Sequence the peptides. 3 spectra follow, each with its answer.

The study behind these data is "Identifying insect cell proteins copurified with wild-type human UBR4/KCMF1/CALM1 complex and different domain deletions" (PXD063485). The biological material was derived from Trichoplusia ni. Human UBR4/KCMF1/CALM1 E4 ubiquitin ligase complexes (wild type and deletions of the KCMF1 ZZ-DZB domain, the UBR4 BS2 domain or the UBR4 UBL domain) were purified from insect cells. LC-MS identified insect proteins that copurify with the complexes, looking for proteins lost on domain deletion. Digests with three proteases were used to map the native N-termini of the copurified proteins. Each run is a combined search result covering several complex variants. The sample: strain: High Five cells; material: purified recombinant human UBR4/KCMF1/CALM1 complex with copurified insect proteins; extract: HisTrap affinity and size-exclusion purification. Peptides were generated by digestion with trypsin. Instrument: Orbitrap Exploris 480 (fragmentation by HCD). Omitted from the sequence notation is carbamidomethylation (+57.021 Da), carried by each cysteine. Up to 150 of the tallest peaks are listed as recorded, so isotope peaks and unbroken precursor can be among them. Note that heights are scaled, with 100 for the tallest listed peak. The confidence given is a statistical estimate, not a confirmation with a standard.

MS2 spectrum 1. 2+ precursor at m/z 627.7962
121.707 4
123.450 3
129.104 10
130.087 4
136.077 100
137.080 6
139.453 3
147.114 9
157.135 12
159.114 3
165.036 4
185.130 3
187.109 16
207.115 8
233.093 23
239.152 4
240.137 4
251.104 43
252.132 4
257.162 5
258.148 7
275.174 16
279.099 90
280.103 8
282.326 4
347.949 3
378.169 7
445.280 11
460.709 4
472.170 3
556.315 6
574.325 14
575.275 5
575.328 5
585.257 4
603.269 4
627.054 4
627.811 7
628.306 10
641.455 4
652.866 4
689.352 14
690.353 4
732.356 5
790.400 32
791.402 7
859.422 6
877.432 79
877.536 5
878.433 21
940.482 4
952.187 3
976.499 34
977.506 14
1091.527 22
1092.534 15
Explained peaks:
- y1, 147.114
- y2, 275.174
- y4, 445.280
- y5, 574.325
- y6, 689.352
- y7, 790.400
- y8, 877.432
- y9, 976.499
- y10, 1091.527
- b2, 279.099
- b3, 378.169
- y1-18, 129.104
- y1-17, 130.087
- y2-18, 257.162
- y2-17, 258.148
- y5-18, 556.315
- y8-18, 859.422
- a2, 251.104
- int. VS-28, 159.114
- int. VS, 187.109
- immonium Y, 136.077
- immonium Y M+1, 137.080
- b2 M+1, 280.103
- y5 M+1, 575.328
- y6 M+1, 690.353
- y7 M+1, 791.402
- y8 M+1, 878.433
- y9 M+1, 977.506
- y10 M+1, 1092.534
Putative peptide: YDVSTDEGLQK
Probability: 0.99
Elemental formula: C53H83N13O22; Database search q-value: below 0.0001; Order taken from the database: G8-L9

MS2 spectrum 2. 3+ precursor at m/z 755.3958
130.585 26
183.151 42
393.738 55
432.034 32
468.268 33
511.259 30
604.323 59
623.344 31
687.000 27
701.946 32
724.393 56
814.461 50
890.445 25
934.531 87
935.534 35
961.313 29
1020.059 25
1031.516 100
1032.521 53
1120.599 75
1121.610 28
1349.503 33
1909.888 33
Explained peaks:
- y5, 623.344
- y6, 724.393
- y8, 934.531
- y10, 1120.599
- b5, 604.323
- b7, 814.461
- b9, 1031.516
- y8 M+1, 935.534
- b9 M+1, 1032.521
- y10 M+1, 1121.610
Putative peptide: YAVRNPLCGIGEPITSELFK
Probability: 0.90
Elemental formula: C102H162N26O30S; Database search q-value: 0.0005; Order taken from the database: Y1-N5, P6-L7, C8-G9, G11-E12, P13-I14, S16-K20

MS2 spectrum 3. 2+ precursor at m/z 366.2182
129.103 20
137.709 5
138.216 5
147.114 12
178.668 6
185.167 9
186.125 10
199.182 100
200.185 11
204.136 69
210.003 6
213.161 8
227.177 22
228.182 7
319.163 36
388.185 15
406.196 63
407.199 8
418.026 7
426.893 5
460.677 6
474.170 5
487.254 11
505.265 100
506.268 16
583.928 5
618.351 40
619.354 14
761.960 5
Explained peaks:
- y1, 147.114
- y2, 204.136
- y3, 319.163
- y4, 406.196
- y5, 505.265
- y6, 618.351
- b2, 227.177
- y1-18, 129.103
- y2-18, 186.125
- y4-18, 388.185
- y5-18, 487.254
- a2, 199.182
- int. LV-28, 185.167
- int. LV, 213.161
- a2 M+1, 200.185
- b2 M+1, 228.182
- y4 M+1, 407.199
- y5 M+1, 506.268
- y6 M+1, 619.354
Putative peptide: LLVSDGK
Probability: 0.99
Elemental formula: C32H58N8O11; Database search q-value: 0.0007; Order taken from the database: none